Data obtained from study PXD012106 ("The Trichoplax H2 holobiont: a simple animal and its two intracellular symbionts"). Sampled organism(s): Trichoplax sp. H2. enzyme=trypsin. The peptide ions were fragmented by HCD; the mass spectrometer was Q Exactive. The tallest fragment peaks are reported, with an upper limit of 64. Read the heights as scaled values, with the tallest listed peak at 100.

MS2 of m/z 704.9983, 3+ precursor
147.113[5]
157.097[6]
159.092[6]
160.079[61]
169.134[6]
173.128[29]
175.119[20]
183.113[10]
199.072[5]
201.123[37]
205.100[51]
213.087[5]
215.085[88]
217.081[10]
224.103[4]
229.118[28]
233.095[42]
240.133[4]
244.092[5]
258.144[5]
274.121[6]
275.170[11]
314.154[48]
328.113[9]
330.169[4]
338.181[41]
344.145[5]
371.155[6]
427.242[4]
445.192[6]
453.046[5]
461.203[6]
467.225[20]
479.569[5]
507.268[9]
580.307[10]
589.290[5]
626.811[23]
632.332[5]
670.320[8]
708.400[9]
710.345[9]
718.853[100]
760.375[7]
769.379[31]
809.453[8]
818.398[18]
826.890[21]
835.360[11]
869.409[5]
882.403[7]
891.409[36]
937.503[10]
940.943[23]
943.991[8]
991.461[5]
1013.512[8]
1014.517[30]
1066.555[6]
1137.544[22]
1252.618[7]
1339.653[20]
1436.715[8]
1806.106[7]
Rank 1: MTVEDTPSGEEQTKIEYR
Estimated confidence: high
PTMs: none
Chemical formula: C88H141N23O35S
Intensity explained: 75%
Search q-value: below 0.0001
From protein: rRNA 2'-O-methyltransferase fibrillarin (TRIADDRAFT_64190, B3S5V8)
Position in protein: 111-128
Neutral mass: 2111.973 Da
Residues whose order the peaks leave open: G9-E10
Marked peaks:
m/z 173.128: internal TV-CO
m/z 175.119: y1
m/z 183.113: internal TV-H2O
m/z 199.072: internal DT-H2O
m/z 201.123: internal TV
m/z 205.100: a2
m/z 215.085: b2-H2O
m/z 217.081: internal DT
m/z 229.118: internal VE
m/z 233.095: b2
m/z 314.154: b3-H2O
m/z 338.181: y2
m/z 344.145: internal VED
m/z 371.155: internal PSGE
m/z 445.192: internal TVED
m/z 461.203: b4
m/z 467.225: y3
m/z 580.307: y4
m/z 589.290: y9-H2O^2
m/z 626.811: y10^2
m/z 670.320: y11^2
m/z 708.400: y5
m/z 710.345: y12-NH3^2
m/z 718.853: y12^2
m/z 760.375: y13-H2O^2
m/z 769.379: y13^2
m/z 809.453: y6
m/z 826.890: y14^2
m/z 882.403: y15-H2O^2
m/z 891.409: y15^2
m/z 937.503: y7
m/z 940.943: y16^2
m/z 991.461: y17^2
m/z 1066.555: y8
m/z 1252.618: y10
m/z 1339.653: y11
m/z 1436.715: y12